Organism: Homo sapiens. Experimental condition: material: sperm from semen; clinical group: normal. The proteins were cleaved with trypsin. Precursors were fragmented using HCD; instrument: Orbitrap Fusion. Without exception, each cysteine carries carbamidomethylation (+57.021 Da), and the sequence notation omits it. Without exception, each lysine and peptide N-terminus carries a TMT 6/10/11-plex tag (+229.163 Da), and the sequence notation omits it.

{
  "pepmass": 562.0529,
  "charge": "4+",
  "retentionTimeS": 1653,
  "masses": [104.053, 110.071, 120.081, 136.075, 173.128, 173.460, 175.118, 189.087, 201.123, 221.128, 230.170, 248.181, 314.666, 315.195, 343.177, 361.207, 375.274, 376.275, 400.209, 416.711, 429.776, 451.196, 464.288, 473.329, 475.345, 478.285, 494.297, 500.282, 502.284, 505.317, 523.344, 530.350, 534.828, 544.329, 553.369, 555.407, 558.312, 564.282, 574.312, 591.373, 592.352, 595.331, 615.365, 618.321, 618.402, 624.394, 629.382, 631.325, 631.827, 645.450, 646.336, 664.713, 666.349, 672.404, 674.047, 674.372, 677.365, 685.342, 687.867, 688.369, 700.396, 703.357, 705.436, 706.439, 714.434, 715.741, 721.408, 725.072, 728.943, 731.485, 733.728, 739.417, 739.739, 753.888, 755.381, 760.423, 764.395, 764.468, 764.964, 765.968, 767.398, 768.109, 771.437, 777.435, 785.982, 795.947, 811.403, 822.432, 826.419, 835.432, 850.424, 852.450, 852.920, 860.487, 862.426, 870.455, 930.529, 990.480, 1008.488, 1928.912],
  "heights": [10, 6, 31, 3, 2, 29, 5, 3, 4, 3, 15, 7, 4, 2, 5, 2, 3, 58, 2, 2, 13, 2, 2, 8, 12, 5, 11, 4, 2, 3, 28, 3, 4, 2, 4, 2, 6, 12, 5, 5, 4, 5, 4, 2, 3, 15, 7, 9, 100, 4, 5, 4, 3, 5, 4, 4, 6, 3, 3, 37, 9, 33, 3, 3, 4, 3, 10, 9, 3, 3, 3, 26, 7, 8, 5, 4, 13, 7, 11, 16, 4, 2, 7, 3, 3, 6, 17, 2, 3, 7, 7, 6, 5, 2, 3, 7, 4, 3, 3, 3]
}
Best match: VGDKECDIMDTFK 99%
Mods: only the fixed ones | Error: +3.8 ppm | Backbone bonds with an ion: 9 of 12 | Protein match: Dynein axonemal heavy chain 8 (DNAH8, Q96JB1) | Organism: Homo sapiens | Neutral mass: 2244.182 Da | Order not fixed by the main ion series: V1-K4
Assigned peaks: 376.275 -> y(1) +K, 523.344 -> y(2) +F, 624.394 -> y(3) +T, 739.417 -> y(4) +D, 870.455 -> y(5) +M, 429.776 -> b(4)²⁺, 494.297 -> b(5)²⁺ +E, 574.312 -> b(6)²⁺ +C, 631.827 -> b(7)²⁺ +D, 688.369 -> b(8)²⁺ +I, 753.888 -> b(9)²⁺ +M, 811.403 -> b(10)²⁺ +D, 721.408 -> y(4)-H2O, 361.207 -> y(4)-H2O²⁺, 852.450 -> y(5)-H2O, 852.920 -> b(11)-H2O²⁺, 104.053 -> imm M, 120.081 -> imm F, 230.170 -> intact tag
Likely also present: SLQAMVAHELSNR, 3+, precursor 562.31. Ions: 175.118 -> y(1), 618.321 -> y(5), 629.382 -> b(4), 755.381 -> y(6), 760.423 -> b(5), 826.419 -> y(7), 930.529 -> b(7)